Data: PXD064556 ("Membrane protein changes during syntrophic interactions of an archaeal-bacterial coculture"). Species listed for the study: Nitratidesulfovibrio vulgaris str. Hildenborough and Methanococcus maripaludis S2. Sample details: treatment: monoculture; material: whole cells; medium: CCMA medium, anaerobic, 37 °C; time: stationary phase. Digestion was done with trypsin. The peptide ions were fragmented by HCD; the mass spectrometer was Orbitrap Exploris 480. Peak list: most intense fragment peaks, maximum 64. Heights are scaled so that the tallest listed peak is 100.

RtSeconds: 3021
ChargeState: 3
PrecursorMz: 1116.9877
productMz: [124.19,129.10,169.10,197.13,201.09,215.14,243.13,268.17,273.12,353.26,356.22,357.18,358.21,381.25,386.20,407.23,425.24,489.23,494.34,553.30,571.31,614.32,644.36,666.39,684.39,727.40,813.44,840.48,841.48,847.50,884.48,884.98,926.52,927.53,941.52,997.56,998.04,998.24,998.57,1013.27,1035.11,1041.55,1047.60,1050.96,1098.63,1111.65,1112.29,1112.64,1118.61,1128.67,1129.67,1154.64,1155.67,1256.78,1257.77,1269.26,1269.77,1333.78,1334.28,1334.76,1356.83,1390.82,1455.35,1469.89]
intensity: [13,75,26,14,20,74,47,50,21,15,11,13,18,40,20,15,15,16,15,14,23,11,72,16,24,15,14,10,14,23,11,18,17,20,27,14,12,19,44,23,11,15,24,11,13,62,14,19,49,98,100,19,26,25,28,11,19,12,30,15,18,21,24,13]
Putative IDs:
* EAIKEIELDIKEGADLILVKPALPYLDIVK	0.90
Molecular formula: C156H262N34O46
Calculated monoisotopic mass: 3347.9207 Da
Protein: Delta-aminolevulinic acid dehydratase (hemB, Q6LXT9)
Residues: 229-258
Measured neutral mass: 3347.941 Da
Matched peaks: 847.50 y7; 1128.67 y10 +PAL; 1256.78 y11 +K; 201.09 b2 +EA; 571.31 b5 +IKE; 684.39 b6 +I; 813.44 b7 +E; 407.23 b7++; 926.52 b8 +L; 1041.55 b9 +D; 1154.64 b10 +I; 884.48 b16++; 997.56 b18++ +IL; 129.10 y1-H2O; 1111.65 y10-NH3; 425.24 b4-NH3; 553.30 b5-H2O; 666.39 b6-H2O; 356.22 int(IEL); 357.18 int(GADL); 386.20 int(KEGA); 489.23 int(PYLD); 884.98 b16++ iso1; 1129.67 y10 iso1